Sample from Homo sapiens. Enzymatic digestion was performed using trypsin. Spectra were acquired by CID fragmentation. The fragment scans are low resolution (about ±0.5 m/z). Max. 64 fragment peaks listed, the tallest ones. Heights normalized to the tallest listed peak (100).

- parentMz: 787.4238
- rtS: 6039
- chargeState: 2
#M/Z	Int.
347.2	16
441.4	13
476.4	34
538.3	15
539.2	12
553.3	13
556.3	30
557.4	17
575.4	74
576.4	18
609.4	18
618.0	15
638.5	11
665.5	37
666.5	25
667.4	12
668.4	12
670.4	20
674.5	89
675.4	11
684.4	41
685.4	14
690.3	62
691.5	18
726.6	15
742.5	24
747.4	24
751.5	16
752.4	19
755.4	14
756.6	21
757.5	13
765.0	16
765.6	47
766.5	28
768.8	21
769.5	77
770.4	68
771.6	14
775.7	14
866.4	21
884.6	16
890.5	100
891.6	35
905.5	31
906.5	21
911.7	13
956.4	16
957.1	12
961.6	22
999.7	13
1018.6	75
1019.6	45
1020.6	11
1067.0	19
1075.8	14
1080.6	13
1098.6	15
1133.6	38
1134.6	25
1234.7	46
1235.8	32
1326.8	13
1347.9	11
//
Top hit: LLLTDGAVTDVEATR, probability 0.99
PTMs: none; Calculated monoisotopic mass: 1572.8359 Da; Error: -1.8 ppm; Matched intensity: 58%; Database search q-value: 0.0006; From protein: Copine-1 (CPNE1, Q99829); Location: 418-432; Protein's organism: Homo sapiens; Residues the ladder does not order: V8-T9, A13-R15
Peaks accounted for: y3 at 347.2; b4 at 441.4; y4 at 476.4; b5-H2O at 538.3; b5 at 556.3; y5 at 575.4; y5 M+1 at 576.4; y12²⁺ at 618.0; y13²⁺ at 674.5; b7 at 684.4; b7 M+1 at 685.4; y6 at 690.3; y6 M+1 at 691.5; b8-H2O at 765.6; b8-H2O M+1 at 766.5; b9 at 884.6; y8 at 890.5; y8 M+1 at 891.6; y9 at 961.6; b10 at 999.7; y10 at 1018.6; y10 M+1 at 1019.6; b11-H2O at 1080.6; b11 at 1098.6; y11 at 1133.6; y11 M+1 at 1134.6; y12 at 1234.7; y12 M+1 at 1235.8; y13 at 1347.9